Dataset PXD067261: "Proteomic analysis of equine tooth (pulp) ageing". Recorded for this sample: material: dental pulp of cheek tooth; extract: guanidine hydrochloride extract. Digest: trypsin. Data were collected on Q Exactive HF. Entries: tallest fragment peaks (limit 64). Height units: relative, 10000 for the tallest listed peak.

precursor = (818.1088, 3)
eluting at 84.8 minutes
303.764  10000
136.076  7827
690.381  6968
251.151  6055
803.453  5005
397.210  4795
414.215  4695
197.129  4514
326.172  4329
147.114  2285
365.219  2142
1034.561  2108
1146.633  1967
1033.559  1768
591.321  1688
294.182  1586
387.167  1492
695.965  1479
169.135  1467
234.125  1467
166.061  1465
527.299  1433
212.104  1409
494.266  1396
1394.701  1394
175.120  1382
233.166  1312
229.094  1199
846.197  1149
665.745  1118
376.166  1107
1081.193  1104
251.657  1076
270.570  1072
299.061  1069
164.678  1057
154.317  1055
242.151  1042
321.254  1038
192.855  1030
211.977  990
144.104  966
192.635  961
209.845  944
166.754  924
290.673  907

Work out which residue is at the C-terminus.
That is lysine (K).

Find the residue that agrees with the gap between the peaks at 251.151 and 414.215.
The gap amounts to 163.064; the matching residue is tyrosine (Y) at residue mass 163.063.

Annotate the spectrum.
y1 +K (147.114); y2 +F (294.182); y3 +A (365.219); y4 +E (494.266); y6 +PV (690.381); y9 +TEL (1033.559); b2 +IH (251.151); b3 +Y (414.215); b4 +L (527.299); b6 +YL (803.453); int. PV-CO (169.135); int. PV (197.129); int. NN (229.094); int. LQ (242.151); int. PVE (326.172); int. NNF (376.166); int. PVEA (397.210); imm. Y (136.076); y9 iso1 (1034.561)

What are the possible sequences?
IHYLYLQNNFITELPVEAFK (99%)